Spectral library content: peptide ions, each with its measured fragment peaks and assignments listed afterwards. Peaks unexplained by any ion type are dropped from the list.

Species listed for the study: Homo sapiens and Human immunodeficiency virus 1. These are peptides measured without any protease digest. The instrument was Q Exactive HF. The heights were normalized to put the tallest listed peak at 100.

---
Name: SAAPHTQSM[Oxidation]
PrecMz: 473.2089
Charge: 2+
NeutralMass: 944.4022
mz: [74.060, 84.045, 102.055, 110.071, 131.082, 159.076, 166.053, 230.114, 253.085, 619.251, 716.303]
intensity: [8.24, 8.86, 9.80, 44.08, 79.63, 100.00, 26.71, 16.67, 21.13, 7.86, 26.78]
ion: ["imm T", "imm Q-NH3", "y1-CH4SO", "imm H", "a2", "b2", "y1", "b3", "y2", "y5", "y6"]
ID confidence: very high, 99%

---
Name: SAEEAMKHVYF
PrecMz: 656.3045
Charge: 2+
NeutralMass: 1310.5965
mz: [102.055, 110.071, 120.081, 131.082, 136.076, 159.076, 166.086, 201.087, 235.145, 237.135, 241.082, 259.093, 263.139, 288.119, 312.121, 329.150, 330.130, 417.162, 488.199, 496.271, 528.294, 565.278, 693.372, 807.381, 824.412, 856.399, 866.383, 884.394, 895.451, 955.468, 965.453, 983.462, 1006.483, 1024.494, 1118.531, 1135.528, 1146.526, 1153.536, 1224.572, 1311.600]
intensity: [21.41, 24.66, 28.78, 64.06, 93.99, 70.31, 17.18, 9.63, 13.72, 17.09, 7.55, 14.78, 12.17, 27.15, 7.26, 77.59, 10.89, 10.81, 10.60, 8.26, 9.55, 15.77, 15.01, 11.65, 10.17, 8.11, 92.72, 57.52, 22.27, 48.71, 7.40, 100.00, 8.83, 18.47, 31.57, 19.48, 24.51, 24.80, 8.08, 52.10]
ion: ["imm E", "imm H", "imm F", "a2", "imm Y", "b2", "y1", "internal AE", "internal VY-CO", "internal HV", "internal EE-H2O", "internal EE", "internal VY", "b3", "internal AEE-H2O", "y2", "internal AEE", "b4", "b5", "internal MKHV", "internal KHVY", "y4", "y5", "y6-NH3", "y6", "a8", "b8-H2O", "b8", "y7", "a9", "b9-H2O", "b9", "y8-H2O", "y8", "a10", "y9-H2O", "b10", "y9", "y10", "parent"]
ID confidence: very high, 99%